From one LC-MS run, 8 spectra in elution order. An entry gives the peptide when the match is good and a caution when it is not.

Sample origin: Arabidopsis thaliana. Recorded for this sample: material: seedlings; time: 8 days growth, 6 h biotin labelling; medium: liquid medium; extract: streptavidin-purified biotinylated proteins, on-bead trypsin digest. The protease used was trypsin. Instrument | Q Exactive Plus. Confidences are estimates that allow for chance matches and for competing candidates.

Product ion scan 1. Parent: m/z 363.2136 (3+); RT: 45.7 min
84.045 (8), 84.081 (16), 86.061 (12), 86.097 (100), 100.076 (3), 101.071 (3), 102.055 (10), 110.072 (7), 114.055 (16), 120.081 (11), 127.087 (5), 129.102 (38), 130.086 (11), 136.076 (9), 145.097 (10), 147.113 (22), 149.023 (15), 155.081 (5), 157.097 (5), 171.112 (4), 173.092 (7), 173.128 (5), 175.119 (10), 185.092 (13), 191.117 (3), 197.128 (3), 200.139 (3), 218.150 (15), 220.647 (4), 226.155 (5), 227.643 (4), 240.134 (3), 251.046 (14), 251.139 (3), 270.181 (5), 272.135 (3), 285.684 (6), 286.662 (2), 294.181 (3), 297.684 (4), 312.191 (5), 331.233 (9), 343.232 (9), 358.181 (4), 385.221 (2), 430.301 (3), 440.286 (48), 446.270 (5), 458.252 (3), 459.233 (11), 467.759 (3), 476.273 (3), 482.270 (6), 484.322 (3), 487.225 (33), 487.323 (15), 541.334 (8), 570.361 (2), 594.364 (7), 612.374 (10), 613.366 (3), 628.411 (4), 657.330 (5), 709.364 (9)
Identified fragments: imm. L/I = 86.097; y1-H2O = 129.102; b5 = 487.225; y1 = 147.113; imm. K-NH3 = 84.081; y2 = 218.150; y5 = 487.323; y1-NH3 = 130.086; a5 = 459.233; imm. E = 102.055; y3 = 331.233; imm. E-H2O = 84.045; IGV internal = 270.181; b7 = 657.330; b4 = 358.181; y4 = 430.301; y2-H2O = 200.139
Shortlist:
  SRGGEIGVIAK via the M+1 peak: confident
Modified residues: none; Intensity explained: 49%

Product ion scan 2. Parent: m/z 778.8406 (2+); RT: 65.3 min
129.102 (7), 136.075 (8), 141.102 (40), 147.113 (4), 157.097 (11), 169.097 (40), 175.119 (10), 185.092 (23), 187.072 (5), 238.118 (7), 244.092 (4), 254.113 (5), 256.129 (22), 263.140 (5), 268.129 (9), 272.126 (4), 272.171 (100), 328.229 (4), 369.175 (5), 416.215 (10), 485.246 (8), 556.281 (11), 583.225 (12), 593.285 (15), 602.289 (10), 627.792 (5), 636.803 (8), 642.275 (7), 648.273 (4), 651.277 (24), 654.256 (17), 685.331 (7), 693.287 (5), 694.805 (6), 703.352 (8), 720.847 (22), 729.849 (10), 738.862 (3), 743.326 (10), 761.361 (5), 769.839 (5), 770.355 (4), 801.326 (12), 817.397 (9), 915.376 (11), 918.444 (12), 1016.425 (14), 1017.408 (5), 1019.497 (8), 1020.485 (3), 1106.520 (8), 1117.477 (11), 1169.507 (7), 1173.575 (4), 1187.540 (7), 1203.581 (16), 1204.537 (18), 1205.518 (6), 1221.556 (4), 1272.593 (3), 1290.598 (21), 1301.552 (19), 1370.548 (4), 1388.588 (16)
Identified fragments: y2 = 272.171; a2 = 141.102; b2 = 169.097; y12^2 = 651.277; PS internal = 185.092; b3 = 256.129; y13-H3PO4 = 1290.598; y12 = 1301.552; y6 = 654.256; y13 = 1388.588; y12-H3PO4 = 1203.581; y9 = 1016.425; y5 = 583.225; y9-H3PO4 = 918.444; y7 = 801.326; PS-CO internal = 157.097; y10 = 1117.477; y8 = 915.376; y6-H3PO4 = 556.281; prec-H3PO4^2 = 729.849; y12-H3PO4^2 = 602.289; y1 = 175.119; y14^2 = 743.326; y8-H3PO4 = 817.397; y11-H3PO4 = 1106.520; y5-H3PO4 = 485.246; y10-H3PO4 = 1019.497; y7-H3PO4 = 703.352; y12-H2O^2 = 642.275; b3-H2O = 238.118; b13-H3PO4 = 1187.540; y13^2 = 694.805; SPS-H2O internal = 254.113; prec-H2O^2 = 769.839; PSPS internal = 369.175; y13-H2O = 1370.548; SPS internal = 272.126
Shortlist:
  APSPSTTNFAGSS[+79.9663]PR: fairly confident
Modified residues: phosphorylation on S13; Intensity explained: 75%

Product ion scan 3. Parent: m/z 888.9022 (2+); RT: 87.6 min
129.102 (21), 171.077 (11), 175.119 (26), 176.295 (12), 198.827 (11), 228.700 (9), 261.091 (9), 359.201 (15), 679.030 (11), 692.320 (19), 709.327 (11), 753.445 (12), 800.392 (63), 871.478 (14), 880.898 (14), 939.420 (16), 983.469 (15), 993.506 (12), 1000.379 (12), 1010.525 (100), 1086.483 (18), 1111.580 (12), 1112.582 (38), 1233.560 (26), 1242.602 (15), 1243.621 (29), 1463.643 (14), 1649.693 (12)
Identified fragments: y9 = 1010.525; y7 = 800.392; y10+i = 1112.582; y1 = 175.119; y11 = 1242.602; y3 = 359.201; y10 = 1111.580; y9-NH3 = 993.506; EM internal = 261.091
Shortlist:
  DMGTEMTPIPSQEPSR via the M+1 peak: fairly confident
Modified residues: none; Intensity explained: 50%

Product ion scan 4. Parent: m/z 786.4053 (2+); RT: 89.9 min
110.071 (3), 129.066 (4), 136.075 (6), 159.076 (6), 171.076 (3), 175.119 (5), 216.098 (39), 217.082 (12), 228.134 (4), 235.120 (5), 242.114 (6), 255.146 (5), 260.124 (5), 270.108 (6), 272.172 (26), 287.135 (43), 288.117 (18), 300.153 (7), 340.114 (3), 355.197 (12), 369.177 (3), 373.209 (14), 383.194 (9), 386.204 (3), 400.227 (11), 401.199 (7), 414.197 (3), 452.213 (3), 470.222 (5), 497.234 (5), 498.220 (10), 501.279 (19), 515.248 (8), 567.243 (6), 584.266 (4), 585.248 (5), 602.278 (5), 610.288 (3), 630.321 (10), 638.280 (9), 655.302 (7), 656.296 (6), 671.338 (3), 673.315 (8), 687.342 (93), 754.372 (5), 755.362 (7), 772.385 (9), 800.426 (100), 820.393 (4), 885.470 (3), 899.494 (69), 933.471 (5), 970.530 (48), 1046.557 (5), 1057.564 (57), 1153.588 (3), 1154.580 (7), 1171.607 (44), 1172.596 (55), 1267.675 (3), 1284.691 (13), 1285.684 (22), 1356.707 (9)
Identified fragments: y7 = 800.426; y6 = 687.342; y8 = 899.494; y10 = 1057.564; y9 = 970.530; y11 = 1171.607; y2 = 272.172; y4 = 501.279; b3 = 288.117; a4 = 373.209; y12 = 1284.691; b2 = 217.082; y3 = 400.227; y5 = 630.321; b5-NH3 = 498.220; b8 = 772.385; b4-H2O = 383.194; b5 = 515.248; b7 = 673.315; b8-NH3 = 755.362; b4 = 401.199; b7-H2O = 655.302; N[+0.9840]AL internal = 300.153; b3-H2O = 270.108; SA internal = 159.076; y1 = 175.119; b6 = 602.278; a3 = 260.124; y2-NH3 = 255.146; b5-H2O = 497.234; b6-NH3 = 585.248; b8-H2O = 754.372; LN internal = 228.134; b6-H2O = 584.266; N[+0.9840]ALN internal = 414.197; ALNS internal = 386.204; b9 = 885.470; y11-H2O = 1153.588; y12-NH3 = 1267.675
Shortlist:
  TN[+0.9840]ALNSAVLGETQPR: tentative
  TNALN[+0.9840]SAVLGETQPR: doubtful

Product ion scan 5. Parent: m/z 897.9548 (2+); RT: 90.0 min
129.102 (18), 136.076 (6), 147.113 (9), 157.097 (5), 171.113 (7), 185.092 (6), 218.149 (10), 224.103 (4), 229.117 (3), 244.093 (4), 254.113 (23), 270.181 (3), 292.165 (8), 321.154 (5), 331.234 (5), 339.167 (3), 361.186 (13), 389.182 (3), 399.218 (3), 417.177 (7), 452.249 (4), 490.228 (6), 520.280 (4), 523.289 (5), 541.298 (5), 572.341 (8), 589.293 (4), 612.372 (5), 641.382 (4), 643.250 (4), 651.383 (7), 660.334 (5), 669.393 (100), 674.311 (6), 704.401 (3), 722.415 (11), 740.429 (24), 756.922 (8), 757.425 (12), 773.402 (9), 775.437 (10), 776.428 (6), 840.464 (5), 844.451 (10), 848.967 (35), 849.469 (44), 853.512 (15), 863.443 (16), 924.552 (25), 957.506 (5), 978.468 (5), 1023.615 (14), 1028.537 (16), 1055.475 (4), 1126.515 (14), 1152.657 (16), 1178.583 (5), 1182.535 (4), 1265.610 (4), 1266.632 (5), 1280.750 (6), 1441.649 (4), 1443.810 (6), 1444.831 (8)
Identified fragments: y7 = 669.393; prec-H3PO4^2+i = 849.469; prec-H3PO4^2 = 848.967; y10 = 924.552; y8 = 740.429; b3-H3PO4 = 254.113; y1-H2O = 129.102; b10-H3PO4 = 1028.537; y12 = 1152.657; y9 = 853.512; y11 = 1023.615; b10 = 1126.515; y15-H3PO4^2+i = 757.425; y14^2 = 722.415; y2 = 218.149; y1 = 147.113; y6 = 572.341; YK internal = 292.165; y15-H3PO4^2 = 756.922; y7-H2O = 651.383; b4-H3PO4 = 417.177; VA internal = 171.113; b2 = 185.092; y14 = 1443.810; b6-H3PO4 = 674.311; y13 = 1280.750; imm. Y = 136.076; PPGSIA internal = 523.289; a2 = 157.097; b9-H3PO4 = 957.506; y3 = 331.234; PPGSI internal = 452.249; YKEV internal = 520.280; b5 = 643.250; b9 = 1055.475; PPGS internal = 339.167; EV internal = 229.117
Shortlist:
  SPS[+79.9663]YKEVALAPPGSIAK: confident
Modified residues: phosphorylation on S3; Intensity explained: 76%

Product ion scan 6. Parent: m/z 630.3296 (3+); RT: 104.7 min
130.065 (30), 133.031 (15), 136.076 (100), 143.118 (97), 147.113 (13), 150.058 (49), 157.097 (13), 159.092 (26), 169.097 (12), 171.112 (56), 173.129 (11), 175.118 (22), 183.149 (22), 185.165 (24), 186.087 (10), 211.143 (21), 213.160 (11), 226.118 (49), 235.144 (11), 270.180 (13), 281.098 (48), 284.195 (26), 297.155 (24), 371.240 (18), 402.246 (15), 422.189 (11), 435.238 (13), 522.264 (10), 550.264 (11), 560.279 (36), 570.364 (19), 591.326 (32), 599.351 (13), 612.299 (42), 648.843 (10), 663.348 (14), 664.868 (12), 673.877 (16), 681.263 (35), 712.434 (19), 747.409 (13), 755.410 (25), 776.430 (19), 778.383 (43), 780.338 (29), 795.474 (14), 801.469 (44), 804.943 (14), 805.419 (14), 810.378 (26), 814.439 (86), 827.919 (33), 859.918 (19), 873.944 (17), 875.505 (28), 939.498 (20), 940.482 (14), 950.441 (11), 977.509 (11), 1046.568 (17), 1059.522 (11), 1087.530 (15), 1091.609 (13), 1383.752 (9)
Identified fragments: nothing assigned
Shortlist: unidentified

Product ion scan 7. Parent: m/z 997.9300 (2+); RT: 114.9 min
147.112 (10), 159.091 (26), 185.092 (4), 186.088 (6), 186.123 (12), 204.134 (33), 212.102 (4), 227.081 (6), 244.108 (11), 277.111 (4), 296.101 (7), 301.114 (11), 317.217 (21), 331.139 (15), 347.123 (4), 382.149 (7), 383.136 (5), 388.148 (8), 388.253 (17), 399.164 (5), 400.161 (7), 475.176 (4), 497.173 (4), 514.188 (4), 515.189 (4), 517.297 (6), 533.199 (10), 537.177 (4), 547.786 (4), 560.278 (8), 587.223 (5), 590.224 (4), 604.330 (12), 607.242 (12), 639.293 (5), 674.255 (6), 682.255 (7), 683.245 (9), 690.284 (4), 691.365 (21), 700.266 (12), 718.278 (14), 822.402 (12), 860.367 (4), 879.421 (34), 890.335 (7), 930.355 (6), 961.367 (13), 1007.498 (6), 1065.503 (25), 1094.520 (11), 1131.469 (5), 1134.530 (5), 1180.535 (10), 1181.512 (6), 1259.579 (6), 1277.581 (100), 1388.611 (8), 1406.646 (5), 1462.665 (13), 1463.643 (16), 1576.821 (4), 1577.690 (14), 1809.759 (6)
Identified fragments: y12 = 1277.581; y9 = 879.421; y2 = 204.134; imm. W = 159.091; y10 = 1065.503; y3 = 317.217; y7 = 691.365; y4 = 388.253; b3 = 331.139; y15 = 1577.690; b7 = 718.278; y14 = 1462.665; y2-H2O = 186.123; y6 = 604.330; b7-H2O = 700.266; y8 = 822.402; N[+0.9840]GQ internal = 301.114; b2 = 244.108; b5 = 533.199; y1 = 147.112; y11 = 1180.535; y13-NH3 = 1388.611; SN[+0.9840]GQ internal = 388.148; b4-H2O = 400.161; y12-H2O = 1259.579; GQ internal = 186.088; b9 = 930.355; y5 = 517.297; PDW internal = 399.164; y12^2 = 639.293; a7 = 690.284; b5-H2O = 515.189; b6 = 590.224
Shortlist:
  WGSSN[+0.9840]GQPDWGMSSEALGK: confident
Modified residues: deamidation on N5; Intensity explained: 72%

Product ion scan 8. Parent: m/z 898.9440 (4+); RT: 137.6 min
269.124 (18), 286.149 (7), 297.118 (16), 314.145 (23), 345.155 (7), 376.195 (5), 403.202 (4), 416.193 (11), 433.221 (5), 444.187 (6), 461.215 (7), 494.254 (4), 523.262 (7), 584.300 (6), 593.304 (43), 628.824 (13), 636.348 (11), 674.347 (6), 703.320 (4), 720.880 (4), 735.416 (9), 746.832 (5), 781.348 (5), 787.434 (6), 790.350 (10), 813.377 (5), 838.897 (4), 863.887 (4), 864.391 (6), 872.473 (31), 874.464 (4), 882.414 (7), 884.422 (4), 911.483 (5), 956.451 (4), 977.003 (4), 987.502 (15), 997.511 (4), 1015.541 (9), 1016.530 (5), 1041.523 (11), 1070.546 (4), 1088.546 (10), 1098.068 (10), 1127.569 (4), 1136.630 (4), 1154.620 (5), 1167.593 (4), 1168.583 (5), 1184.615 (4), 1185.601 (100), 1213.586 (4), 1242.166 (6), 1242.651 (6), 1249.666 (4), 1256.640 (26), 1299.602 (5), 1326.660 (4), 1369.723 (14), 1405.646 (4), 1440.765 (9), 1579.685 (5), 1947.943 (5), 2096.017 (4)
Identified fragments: y10 = 1185.601; y10^2 = 593.304; y7 = 872.473; y11 = 1256.640; b4 = 314.145; b4-NH3 = 297.118; y8 = 987.502; y12 = 1369.723; y11^2 = 628.824; y5 = 636.348; y9 = 1088.546; y6 = 735.416; y13 = 1440.765; a4 = 286.149; b5 = 461.215; y4 = 523.262; b5-NH3 = 444.187; y10-H2O^2 = 584.300; y10-NH3 = 1168.583; y3 = 376.195; a5 = 433.221; y10-H2O = 1167.593; y9-H2O = 1070.546; y13^2 = 720.880; y8^2 = 494.254
Shortlist:
  GNAAFSSGDFTTAINHFTEAIALAPTN[+0.9840]HVLFSNR: fairly confident
Modified residues: deamidation on N27; Intensity explained: 63%